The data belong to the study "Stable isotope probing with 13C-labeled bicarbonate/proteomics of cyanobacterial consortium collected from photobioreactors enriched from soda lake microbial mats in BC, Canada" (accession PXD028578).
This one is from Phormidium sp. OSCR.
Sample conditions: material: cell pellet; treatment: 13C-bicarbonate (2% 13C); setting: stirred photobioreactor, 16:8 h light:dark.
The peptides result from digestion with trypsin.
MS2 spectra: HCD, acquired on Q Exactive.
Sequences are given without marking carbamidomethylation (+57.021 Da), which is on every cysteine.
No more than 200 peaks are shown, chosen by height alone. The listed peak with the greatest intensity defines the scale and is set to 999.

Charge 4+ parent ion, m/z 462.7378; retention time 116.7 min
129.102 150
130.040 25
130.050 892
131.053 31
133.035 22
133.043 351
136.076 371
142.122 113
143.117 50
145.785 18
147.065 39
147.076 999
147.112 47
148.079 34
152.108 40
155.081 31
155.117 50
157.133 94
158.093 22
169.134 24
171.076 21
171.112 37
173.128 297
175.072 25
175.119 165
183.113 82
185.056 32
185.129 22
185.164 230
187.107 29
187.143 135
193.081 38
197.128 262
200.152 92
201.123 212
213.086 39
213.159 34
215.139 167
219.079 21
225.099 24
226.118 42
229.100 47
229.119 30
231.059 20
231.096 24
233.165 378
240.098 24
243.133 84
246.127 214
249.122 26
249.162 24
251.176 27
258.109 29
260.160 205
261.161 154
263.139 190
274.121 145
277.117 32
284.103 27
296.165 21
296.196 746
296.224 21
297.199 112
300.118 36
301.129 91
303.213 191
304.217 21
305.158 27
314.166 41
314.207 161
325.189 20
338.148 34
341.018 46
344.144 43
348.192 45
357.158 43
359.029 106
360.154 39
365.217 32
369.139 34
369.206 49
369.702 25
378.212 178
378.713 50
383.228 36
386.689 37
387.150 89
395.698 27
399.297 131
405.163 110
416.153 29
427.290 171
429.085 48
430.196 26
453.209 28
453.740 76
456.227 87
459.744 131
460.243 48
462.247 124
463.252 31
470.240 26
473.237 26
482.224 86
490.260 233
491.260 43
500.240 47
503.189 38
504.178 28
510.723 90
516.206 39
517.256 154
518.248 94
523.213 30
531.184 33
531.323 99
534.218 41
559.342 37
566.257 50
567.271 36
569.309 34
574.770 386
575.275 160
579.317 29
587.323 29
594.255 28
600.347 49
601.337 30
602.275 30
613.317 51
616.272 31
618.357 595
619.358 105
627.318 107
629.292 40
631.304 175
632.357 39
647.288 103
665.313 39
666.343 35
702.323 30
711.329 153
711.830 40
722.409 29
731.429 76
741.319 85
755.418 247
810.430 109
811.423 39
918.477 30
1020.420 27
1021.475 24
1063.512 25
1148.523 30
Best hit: LTVICLDDYHSLDRK, probability 99%
Mass error: -1.4 ppm
Matched intensity: 41%
Backbone bonds with an ion: 12 of 14
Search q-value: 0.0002
Order not shown by the fragments: L1-T2, L12-D13
Fragment matches: 129.10 is y1-H2O, 133.04 is imm. C(cam), 136.08 is imm. Y, 147.11 is y1, 152.11 is y2++, 187.14 is a2, 197.13 is b2-H2O, 215.14 is b2, 296.20 is b3-H2O, 297.20 is b3-H2O M+1, 303.21 is y2, 304.22 is y2 M+1, 314.21 is b3, 344.14 is int. LDD, 369.21 is y6-H2O++, 369.70 is y6-NH3++, 378.21 is y6++, 378.71 is y6++ M+1, 399.30 is a4, 416.15 is int. DYH, 427.29 is b4, 453.21 is int. HSLD, 459.74 is y7++, 460.24 is y7++ M+1, 503.19 is int. DYHS, 504.18 is int. CLDD, 517.26 is y8++, 531.18 is int. DDYH, 531.32 is y4, 566.26 is y9-NH3++, 569.31 is b5-H2O, 574.77 is y9++, 575.28 is y9++ M+1, 587.32 is b5, 600.35 is y5-H2O, 601.34 is y5-NH3, 618.36 is y5, 619.36 is y5 M+1, 631.30 is y10++, 702.32 is y11-H2O++, 711.33 is y11++, 711.83 is y11++ M+1, 755.42 is y6, 918.48 is y7, 1148.52 is y9